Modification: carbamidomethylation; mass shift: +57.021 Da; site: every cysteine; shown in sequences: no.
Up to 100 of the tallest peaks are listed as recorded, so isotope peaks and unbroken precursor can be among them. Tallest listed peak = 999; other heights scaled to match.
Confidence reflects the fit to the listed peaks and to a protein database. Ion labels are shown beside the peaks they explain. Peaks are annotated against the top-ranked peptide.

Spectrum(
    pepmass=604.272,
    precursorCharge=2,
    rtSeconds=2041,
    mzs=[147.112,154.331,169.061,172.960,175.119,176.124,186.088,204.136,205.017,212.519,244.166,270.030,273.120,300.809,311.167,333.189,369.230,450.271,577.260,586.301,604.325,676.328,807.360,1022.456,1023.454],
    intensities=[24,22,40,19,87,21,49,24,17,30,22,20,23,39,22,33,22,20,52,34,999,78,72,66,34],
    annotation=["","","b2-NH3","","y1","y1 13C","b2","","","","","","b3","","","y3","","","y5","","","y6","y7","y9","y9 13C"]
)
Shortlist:
1. GQSQMVEDASR (confidence 99%)
Mods: none
Elemental formula: C46H78N16O20S
Intensity explained: 30%
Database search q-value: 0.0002
Source protein: 1-aminocyclopropane-1-carboxylate synthase-like (Accs, F1LXH1)
Neutral mass: 1206.529 Da
Residues the ladder does not order: G1-Q2, E7-D8, A9-S10

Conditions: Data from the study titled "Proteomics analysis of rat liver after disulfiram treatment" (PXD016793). The sample was taken from Rattus norvegicus. Experimental condition: strain: Sprague-Dawley; material: liver; treatment: disulfiram; dose: 100 mg/kg body weight; medium: standard diet; time: 12 weeks. Digestion: trypsin. Peptides were fragmented with HCD and the spectra were recorded on Q Exactive.